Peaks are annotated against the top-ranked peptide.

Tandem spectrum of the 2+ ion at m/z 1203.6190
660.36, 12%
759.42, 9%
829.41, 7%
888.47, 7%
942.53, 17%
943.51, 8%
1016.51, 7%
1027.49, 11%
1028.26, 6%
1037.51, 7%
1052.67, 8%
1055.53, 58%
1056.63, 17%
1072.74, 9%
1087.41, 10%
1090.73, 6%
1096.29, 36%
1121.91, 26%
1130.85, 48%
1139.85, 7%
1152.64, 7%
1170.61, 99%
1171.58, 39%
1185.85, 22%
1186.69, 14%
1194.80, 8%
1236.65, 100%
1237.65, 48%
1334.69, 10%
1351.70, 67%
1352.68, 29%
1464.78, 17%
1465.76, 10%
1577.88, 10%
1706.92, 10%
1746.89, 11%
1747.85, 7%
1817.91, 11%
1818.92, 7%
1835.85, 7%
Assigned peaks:
m/z 660.36: y7
m/z 759.42: y8
m/z 888.47: y9
m/z 1016.51: y10
m/z 1236.65: y12
m/z 1351.70: y13
m/z 1464.78: y14
m/z 1577.88: y15
m/z 1706.92: y16
m/z 1835.85: y17
m/z 1096.29: y20²⁺
m/z 829.41: b7
m/z 942.53: b8
m/z 1055.53: b9
m/z 1170.61: b10
m/z 1746.89: b15
m/z 1817.91: b16
m/z 1052.67: b19²⁺
m/z 1130.85: b21²⁺
m/z 1334.69: y13-NH3
m/z 1037.51: b9-H2O
m/z 1152.64: b10-H2O
m/z 1027.49: y19²⁺ or a9
m/z 1194.80: precursor-H2O²⁺
m/z 943.51: b8 iso1
m/z 1056.63: b9 iso1
m/z 1171.58: b10 iso1
m/z 1237.65: y12 iso1
m/z 1352.68: y13 iso1
m/z 1465.76: y14 iso1
m/z 1747.85: b15 iso1
Sequence: SKHFAEELLN[+0.9840]GYKEVATNAGVK, probability 99%
Mods: deamidation on N10 | Formula: C107H168N28O35 | Calculated mass: 2405.2227 Da | Error: +0.3 ppm | Intensity explained: 87% | Backbone bonds with an ion: 14 of 21 | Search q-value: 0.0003 | Protein match: Putative universal stress protein SAV1710 (SAV1710, Q99TF3) | Position in protein: 60-81 | Precursor neutral mass: 2405.223 Da | Residues the ladder does not order: S1-K2, H3-A5, G11-Y12, T17-A19, G20-V21

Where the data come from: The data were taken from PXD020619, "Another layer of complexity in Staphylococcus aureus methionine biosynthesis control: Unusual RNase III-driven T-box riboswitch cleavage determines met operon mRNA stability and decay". The sample was taken from Staphylococcus aureus subsp. aureus str. Newman. Sample conditions: strain: Newman; material: cells; medium: chemically defined medium without methionine; treatment: methionine addition after methionine deprivation; dose: 10 mM methionine; time: 240 min after methionine addition; method: Orbitrap Elite, label-free. Digested with trypsin. Peptide fragmentation: CID. Low-resolution MS/MS; allow 0.5 m/z on fragment masses.